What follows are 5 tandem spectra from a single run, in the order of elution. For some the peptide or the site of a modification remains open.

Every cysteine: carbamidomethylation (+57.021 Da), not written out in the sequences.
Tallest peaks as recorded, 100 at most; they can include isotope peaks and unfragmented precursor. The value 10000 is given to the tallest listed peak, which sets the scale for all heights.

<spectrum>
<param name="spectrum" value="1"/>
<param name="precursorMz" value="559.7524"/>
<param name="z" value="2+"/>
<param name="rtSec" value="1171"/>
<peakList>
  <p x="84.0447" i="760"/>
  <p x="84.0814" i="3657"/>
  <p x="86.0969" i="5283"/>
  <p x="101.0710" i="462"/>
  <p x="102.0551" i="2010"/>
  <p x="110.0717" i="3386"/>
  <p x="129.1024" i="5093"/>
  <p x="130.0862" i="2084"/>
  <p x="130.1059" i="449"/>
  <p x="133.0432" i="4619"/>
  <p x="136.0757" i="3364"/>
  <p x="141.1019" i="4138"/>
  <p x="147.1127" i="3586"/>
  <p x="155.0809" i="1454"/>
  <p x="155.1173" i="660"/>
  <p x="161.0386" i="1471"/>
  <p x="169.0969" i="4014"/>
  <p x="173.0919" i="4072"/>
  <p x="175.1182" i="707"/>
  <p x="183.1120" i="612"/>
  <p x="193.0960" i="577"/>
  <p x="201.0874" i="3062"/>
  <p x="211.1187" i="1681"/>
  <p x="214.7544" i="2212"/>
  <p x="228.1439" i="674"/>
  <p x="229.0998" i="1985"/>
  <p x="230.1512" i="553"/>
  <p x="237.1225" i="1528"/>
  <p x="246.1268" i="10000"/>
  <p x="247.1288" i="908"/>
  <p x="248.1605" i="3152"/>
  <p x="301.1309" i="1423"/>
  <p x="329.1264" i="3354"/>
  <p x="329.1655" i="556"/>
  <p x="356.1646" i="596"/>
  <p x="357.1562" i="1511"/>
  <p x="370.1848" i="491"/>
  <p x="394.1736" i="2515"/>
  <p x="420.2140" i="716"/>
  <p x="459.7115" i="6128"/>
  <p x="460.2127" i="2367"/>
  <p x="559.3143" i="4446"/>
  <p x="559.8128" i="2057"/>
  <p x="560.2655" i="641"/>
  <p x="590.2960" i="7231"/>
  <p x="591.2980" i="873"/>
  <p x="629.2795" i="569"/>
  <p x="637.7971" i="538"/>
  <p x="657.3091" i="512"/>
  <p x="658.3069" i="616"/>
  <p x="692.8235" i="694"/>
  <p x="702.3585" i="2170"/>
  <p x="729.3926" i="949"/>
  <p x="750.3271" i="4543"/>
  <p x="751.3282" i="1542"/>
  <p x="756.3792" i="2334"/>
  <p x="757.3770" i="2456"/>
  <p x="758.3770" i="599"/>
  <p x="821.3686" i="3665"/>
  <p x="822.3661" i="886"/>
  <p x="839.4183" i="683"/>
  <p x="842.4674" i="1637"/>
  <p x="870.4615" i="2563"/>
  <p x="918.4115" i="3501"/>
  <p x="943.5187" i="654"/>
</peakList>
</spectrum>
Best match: not identified

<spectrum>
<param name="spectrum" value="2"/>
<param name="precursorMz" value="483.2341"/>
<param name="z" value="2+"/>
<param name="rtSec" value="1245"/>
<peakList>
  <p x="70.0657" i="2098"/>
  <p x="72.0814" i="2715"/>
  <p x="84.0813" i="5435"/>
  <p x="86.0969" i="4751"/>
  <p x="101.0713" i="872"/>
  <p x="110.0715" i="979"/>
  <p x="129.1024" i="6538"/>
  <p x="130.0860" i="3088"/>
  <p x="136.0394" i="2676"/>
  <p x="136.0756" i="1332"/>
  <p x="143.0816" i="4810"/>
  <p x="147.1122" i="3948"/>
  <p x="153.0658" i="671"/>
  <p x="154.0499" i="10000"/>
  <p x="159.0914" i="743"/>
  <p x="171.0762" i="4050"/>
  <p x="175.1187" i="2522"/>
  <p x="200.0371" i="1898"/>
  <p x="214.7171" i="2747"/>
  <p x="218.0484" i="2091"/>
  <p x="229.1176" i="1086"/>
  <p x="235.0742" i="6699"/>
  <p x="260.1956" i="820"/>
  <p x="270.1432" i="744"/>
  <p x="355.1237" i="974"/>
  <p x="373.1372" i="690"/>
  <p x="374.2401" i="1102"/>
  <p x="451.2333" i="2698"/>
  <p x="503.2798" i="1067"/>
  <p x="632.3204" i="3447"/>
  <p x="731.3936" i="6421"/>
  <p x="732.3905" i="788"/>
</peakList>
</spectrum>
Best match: SM(ox)VEENLK
ID confidence: high, 98%
Matched intensity: 60%
Fragment assignments: 235.0742 (b2), 129.1024 (y1-H2O), 731.3936 (y6), 84.0813 (K-NH3 immonium), 86.0969 (L/I immonium), 171.0762 (b2-CH4SO), 147.1122 (y1), 632.3204 (y5), 130.0860 (y1-NH3), 72.0814 (V immonium), 451.2333 (parent-CH4SO^2), 374.2401 (y3), 503.2798 (y4), 260.1956 (y2), 732.3905 (y6 M+1), 270.1432 (b3-CH4SO)

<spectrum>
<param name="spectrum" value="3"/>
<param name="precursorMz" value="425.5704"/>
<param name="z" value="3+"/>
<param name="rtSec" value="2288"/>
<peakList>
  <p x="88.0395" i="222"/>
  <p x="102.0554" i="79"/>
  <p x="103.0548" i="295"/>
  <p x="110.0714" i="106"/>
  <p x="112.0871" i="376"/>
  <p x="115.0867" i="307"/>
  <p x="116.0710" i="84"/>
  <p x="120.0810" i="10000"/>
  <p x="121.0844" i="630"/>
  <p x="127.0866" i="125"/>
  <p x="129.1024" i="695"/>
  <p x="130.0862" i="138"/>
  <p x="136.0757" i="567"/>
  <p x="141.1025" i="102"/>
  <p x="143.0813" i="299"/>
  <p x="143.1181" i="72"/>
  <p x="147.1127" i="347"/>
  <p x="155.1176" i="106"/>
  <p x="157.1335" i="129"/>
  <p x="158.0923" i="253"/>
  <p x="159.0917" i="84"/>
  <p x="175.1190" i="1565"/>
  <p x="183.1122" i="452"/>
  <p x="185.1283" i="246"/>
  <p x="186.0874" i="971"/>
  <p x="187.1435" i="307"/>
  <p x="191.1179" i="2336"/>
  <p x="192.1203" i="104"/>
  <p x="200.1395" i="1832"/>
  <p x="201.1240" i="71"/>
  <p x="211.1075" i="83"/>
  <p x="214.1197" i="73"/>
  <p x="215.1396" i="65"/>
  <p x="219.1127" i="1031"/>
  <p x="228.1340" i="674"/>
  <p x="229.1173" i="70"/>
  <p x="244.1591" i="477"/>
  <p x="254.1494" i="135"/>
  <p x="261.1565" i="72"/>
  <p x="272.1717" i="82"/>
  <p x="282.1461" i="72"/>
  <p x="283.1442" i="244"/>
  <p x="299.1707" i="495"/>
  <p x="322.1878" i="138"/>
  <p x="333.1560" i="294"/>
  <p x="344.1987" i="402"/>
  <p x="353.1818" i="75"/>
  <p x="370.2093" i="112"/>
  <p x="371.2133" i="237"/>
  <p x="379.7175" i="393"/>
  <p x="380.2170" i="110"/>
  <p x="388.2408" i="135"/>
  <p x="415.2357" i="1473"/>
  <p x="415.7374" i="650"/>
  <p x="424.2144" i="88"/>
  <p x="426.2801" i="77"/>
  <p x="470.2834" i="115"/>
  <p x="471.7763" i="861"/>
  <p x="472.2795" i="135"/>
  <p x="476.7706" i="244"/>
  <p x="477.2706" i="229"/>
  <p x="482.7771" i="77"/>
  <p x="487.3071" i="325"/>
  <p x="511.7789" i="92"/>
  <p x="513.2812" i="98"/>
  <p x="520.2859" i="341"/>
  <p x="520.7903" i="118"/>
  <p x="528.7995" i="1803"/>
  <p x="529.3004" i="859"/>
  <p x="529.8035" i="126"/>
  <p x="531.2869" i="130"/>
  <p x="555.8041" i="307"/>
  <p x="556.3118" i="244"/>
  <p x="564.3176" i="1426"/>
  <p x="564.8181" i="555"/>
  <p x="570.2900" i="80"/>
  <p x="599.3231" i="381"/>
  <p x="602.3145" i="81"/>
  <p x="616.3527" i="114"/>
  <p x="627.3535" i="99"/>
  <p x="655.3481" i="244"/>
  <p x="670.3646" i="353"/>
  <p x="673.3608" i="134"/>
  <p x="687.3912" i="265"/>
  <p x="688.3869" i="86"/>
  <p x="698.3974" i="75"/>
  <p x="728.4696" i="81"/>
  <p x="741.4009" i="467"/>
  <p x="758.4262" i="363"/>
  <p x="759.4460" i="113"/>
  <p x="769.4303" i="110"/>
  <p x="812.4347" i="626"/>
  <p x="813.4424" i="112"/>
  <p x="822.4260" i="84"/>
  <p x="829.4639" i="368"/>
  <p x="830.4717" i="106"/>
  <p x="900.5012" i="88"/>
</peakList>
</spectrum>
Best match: CIVSKAVADRR
ID confidence: very low, 30%
Fragment assignments: 175.1190 (y1), 415.2357 (b8^2), 415.7374 (b8^2 M+1), 812.4347 (b8-NH3), 741.4009 (b7-NH3), 344.1987 (y6^2), 379.7175 (b7^2), 599.3231 (y5-NH3), 112.0871 (R-NH3 immonium), 829.4639 (b8), 758.4262 (b7), 670.3646 (y6-NH3), 687.3912 (y6), 158.0923 (y1-NH3), 88.0395 (D immonium), 616.3527 (y5), 813.4424 (b8-NH3 M+1), 380.2170 (b7^2 M+1), 830.4717 (b8 M+1)

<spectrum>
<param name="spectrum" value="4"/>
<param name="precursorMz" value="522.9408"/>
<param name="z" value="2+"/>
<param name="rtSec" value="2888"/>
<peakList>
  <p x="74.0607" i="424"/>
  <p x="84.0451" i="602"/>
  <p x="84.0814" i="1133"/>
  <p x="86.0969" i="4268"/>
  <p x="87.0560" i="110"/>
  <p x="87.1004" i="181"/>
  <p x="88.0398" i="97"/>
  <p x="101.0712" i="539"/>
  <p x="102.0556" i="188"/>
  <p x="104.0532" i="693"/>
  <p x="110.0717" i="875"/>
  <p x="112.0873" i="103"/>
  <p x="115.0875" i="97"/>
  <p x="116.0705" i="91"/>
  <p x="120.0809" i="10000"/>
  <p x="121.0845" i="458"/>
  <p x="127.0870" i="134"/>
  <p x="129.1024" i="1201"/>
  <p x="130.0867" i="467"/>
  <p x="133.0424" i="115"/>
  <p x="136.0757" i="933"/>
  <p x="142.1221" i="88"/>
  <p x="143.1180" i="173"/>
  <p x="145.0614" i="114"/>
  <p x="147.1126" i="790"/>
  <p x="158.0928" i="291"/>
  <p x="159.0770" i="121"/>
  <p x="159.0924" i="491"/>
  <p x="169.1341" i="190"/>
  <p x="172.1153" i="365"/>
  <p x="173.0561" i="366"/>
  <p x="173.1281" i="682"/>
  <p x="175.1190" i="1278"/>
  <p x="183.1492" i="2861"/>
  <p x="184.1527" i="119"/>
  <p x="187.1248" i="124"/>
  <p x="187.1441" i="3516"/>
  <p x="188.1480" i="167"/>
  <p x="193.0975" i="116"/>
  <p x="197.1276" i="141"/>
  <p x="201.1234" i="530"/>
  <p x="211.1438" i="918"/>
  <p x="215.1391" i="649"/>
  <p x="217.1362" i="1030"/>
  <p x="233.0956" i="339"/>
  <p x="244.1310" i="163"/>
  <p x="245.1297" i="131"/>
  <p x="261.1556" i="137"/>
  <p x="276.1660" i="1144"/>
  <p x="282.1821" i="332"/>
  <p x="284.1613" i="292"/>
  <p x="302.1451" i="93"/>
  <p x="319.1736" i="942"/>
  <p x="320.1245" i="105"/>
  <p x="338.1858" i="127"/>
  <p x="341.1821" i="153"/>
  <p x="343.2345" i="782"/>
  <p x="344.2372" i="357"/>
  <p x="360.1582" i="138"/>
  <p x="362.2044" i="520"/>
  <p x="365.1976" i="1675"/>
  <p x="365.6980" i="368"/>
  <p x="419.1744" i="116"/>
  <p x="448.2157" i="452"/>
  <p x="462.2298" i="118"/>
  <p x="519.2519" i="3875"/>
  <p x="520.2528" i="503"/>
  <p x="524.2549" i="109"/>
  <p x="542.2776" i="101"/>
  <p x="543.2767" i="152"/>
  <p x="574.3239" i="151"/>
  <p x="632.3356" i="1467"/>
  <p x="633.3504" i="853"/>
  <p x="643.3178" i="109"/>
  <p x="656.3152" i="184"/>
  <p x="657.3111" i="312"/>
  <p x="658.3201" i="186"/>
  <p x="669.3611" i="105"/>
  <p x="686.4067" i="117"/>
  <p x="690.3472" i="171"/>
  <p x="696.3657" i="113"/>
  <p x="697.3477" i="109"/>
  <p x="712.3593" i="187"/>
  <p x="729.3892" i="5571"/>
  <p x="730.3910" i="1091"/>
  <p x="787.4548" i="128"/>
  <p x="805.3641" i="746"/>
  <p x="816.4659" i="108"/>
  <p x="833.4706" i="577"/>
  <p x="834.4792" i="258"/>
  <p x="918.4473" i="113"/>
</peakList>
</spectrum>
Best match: no peptide assigned

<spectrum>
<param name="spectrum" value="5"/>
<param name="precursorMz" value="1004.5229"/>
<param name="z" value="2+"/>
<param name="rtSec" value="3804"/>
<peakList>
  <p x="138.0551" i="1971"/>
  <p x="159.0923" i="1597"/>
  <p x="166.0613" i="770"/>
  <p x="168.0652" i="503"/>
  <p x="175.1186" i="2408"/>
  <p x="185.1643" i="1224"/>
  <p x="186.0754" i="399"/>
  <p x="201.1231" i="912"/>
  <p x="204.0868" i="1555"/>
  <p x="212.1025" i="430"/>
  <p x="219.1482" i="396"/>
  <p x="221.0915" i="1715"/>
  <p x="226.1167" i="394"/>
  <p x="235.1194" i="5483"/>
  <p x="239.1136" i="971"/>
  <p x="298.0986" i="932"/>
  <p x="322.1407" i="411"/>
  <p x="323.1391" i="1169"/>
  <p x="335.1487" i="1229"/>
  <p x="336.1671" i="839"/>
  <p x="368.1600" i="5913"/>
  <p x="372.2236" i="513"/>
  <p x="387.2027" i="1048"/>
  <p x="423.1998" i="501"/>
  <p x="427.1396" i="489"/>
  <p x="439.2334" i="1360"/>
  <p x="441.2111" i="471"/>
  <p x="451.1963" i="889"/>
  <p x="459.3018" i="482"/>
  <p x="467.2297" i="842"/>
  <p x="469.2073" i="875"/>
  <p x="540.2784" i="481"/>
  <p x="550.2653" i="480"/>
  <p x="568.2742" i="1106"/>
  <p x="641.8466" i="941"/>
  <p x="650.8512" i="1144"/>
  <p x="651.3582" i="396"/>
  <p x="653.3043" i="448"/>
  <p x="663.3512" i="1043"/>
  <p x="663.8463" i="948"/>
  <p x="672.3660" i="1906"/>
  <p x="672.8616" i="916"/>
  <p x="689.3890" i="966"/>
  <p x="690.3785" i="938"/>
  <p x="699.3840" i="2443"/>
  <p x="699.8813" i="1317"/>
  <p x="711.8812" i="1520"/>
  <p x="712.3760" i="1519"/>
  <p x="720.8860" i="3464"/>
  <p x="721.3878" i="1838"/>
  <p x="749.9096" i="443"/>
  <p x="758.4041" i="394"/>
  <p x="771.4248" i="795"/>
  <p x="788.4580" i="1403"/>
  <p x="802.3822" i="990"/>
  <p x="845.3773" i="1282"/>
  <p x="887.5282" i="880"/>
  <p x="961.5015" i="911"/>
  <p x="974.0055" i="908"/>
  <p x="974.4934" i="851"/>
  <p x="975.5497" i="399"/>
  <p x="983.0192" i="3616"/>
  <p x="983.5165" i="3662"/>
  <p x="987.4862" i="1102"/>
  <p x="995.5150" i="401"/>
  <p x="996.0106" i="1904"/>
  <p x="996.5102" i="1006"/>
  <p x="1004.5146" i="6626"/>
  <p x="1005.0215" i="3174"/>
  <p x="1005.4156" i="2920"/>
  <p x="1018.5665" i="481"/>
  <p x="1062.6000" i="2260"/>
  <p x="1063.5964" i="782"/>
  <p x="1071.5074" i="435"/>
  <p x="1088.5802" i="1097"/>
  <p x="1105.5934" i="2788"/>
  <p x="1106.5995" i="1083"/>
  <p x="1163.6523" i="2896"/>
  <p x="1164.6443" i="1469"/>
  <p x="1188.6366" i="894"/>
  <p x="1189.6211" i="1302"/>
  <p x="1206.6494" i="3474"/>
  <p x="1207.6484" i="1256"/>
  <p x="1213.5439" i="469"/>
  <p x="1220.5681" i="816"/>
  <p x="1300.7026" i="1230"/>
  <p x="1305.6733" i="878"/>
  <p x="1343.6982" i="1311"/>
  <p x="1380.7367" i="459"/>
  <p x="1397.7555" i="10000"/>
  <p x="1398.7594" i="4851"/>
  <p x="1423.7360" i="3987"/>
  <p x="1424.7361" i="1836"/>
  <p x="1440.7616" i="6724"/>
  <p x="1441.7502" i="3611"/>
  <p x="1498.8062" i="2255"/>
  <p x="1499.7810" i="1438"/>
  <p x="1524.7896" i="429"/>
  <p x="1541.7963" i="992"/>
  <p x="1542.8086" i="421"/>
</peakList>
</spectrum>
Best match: unknown

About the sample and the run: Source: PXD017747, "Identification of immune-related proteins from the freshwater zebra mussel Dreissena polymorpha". The biological source of the sample is Dreissena polymorpha. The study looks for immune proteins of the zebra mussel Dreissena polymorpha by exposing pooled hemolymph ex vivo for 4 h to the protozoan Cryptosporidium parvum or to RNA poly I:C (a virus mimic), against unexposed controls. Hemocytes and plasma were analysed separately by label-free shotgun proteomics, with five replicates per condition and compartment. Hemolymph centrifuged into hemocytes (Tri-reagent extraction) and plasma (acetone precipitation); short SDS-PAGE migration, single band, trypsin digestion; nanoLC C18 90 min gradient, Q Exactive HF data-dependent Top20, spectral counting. Digested with trypsin. MS instrument: Q Exactive HF.